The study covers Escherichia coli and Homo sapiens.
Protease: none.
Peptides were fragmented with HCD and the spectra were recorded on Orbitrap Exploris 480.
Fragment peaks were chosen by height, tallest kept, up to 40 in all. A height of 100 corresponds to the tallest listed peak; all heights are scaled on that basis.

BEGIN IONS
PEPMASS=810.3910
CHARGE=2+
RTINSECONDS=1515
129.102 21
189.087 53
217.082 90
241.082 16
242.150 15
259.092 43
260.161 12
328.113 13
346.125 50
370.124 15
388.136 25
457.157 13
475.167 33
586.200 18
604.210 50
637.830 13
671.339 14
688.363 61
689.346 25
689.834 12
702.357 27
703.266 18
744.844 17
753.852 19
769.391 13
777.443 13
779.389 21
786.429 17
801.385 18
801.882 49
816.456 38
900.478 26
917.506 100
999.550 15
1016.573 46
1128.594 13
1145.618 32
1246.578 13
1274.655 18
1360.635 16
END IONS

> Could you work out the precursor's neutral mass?
1618.767 Da, i.e. (m/z − 1.00728) × 2.

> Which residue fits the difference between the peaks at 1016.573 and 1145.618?
Between the peaks lies a gap of 129.045, matching glutamate (E), for which the residue mass is 129.043.

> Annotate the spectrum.
260.161 → y(2) +QL
688.363 → y(6)
816.456 → y(7) +K
917.506 → y(8) +T
1016.573 → y(9) +V
1145.618 → y(10) +E
1274.655 → y(11) +E
637.830 → y(11)^2+
702.357 → y(12)^2+ +E
217.082 → b(2) +SE
346.125 → b(3) +E
475.167 → b(4) +E
604.210 → b(5) +E
1246.578 → b(11)
744.844 → b(13)^2+ +NQ
242.150 → y(2)-H2O
671.339 → y(6)-NH3
900.478 → y(8)-NH3
999.550 → y(9)-NH3
1128.594 → y(10)-NH3
328.113 → b(3)-H2O
457.157 → b(4)-H2O
586.200 → b(5)-H2O
189.087 → a(2)
801.385 → prec-H2O^2+
801.882 → prec-NH3^2+
241.082 → int. EE-H2O
259.092 → int. EE
370.124 → int. EEE-H2O
388.136 → int. EEE

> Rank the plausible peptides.
SEEEEVTKGKENQL
Assignment confidence: 99%

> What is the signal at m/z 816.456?
The identity of the m/z 816.456 peak is y(7): the last 7 residues (KGKENQL), charge 1+.

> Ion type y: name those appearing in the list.
y2, y6, y7, y8, y9, y10, y11 and y12.